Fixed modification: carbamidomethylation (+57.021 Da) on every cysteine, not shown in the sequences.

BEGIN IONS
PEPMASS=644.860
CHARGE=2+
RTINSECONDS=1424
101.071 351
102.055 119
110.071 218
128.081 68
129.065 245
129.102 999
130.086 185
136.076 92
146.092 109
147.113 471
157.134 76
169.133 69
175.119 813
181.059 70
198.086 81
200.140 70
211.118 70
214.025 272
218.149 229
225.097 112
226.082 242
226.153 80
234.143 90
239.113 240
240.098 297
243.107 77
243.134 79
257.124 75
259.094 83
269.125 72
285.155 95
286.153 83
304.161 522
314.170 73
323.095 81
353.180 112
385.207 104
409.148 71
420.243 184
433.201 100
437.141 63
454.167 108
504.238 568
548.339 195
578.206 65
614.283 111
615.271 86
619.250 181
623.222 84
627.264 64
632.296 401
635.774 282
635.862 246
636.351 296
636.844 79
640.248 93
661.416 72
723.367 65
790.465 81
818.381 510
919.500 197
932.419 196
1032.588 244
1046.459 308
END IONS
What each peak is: y1 = 147.113 | y2 = 218.149 | y4 = 420.243 | y5 = 548.339 | y6 = 661.416 | y7 = 790.465 | y8 = 919.500 | y9 = 1032.588 | b2 = 257.124 | y1-H2O = 129.102 | y1-NH3 = 130.086 | y2-H2O = 200.140 | b2-H2O = 239.113 | b2-NH3 = 240.098 | b3-NH3 = 353.180 | b6-H2O = 723.367 | a1 = 101.071 | prec-NH3(2+) = 636.351 | immonium E = 102.055
Top candidate: QQIEELKTTAK
Conf.: 99%
Alternatives: nothing close
Elemental formula: C55H97N15O20
Calculated monoisotopic mass: 1287.7034 Da
Neutral mass: 1287.705 Da
Stretches of unproven order: none
Probably co-isolated: QNNNWQAEER/2 at m/z 644.78, with y1 = 175.119 | b2 = 243.107 | y2 = 304.161 | y3 = 433.201 | y4 = 504.238 | y5 = 632.296 | y6 = 818.381 | y7 = 932.419 | y8 = 1046.459

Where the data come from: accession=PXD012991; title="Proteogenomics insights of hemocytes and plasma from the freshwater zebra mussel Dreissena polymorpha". Species: Dreissena polymorpha. enzyme=trypsin. MS used: Q Exactive.